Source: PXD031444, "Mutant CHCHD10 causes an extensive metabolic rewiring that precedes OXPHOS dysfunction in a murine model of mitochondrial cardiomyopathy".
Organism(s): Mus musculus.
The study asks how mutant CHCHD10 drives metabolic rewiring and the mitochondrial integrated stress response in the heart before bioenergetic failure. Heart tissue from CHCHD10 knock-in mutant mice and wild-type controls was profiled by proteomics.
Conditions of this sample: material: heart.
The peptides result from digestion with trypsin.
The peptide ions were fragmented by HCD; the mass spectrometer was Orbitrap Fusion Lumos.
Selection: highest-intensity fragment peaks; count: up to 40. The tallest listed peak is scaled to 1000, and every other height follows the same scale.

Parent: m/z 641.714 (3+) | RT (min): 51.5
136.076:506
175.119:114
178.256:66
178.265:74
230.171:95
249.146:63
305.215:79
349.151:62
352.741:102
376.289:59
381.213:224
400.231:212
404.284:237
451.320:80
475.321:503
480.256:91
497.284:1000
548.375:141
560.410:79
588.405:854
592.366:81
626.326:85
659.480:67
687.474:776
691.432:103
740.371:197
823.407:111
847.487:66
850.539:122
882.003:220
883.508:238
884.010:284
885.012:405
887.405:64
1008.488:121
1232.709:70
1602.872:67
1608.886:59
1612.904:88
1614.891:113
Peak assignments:
  451.320 y1 +K(+304.21)
  548.375 y2 +P
  352.741 y3²⁺ +R
  1232.709 y7
  592.366 b3 +(+304.21)-TSV
  691.432 b4 +V
  305.215 whole tag
Matches:
#1 (+304.21)-TSVVVQWDRPK(+304.21) - 0.90
Elemental formula: C75[13C]14H145N19[15N]4O23; Theoretical neutral mass: 1922.1235 Da; Explained intensity: 8%; Cleavages seen: 5 of 10; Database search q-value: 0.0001; Protein match: Myomesin 2 (Myom2, Q14BI5); Position in protein: 626-636; Residues whose order the peaks leave open: T1-V3, V5-D8
Another precursor seems to contribute: (+304.21)-VALVYGQM(+15.99)NEPPGAR (3+, m/z 641.34): y1 175.119, y4 400.231, b2 475.321, y5 497.284, b3 588.405, y6 626.326, b4 687.474, y7 740.371, b5 850.539, y8 887.405